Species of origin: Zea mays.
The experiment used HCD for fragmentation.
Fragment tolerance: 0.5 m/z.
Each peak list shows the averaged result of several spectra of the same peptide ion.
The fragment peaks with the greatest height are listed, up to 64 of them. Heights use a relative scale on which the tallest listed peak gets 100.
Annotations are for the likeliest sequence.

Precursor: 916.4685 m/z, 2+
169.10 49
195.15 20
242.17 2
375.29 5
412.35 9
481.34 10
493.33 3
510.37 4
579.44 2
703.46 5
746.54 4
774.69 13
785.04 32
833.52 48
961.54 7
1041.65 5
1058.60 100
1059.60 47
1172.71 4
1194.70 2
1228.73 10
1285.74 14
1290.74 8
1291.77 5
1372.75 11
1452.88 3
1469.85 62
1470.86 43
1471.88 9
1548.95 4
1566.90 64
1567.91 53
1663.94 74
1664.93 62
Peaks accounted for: 169.10 (b2), 481.34 (y9 2+), 746.54 (a9), 774.69 (b9), 961.54 (y9), 1041.65 (y10-NH3), 1058.60 (y10), 1059.60 (y10 isotope), 1228.73 (y12), 1285.74 (y13), 1372.75 (y14), 1452.88 (y15-NH3), 1469.85 (y15), 1470.86 (y15 isotope), 1548.95 (y16-H2O), 1566.90 (y16), 1567.91 (y16 isotope), 1663.94 (y17), 1664.93 (y17 isotope)
First choice: APPPPSGGLPGTLNSDQAR
Probability correct: 90%
Chemical formula: C78H126N24O27
Intensity explained: 80%
Cleavages seen: 8 of 18
Species: Zea mays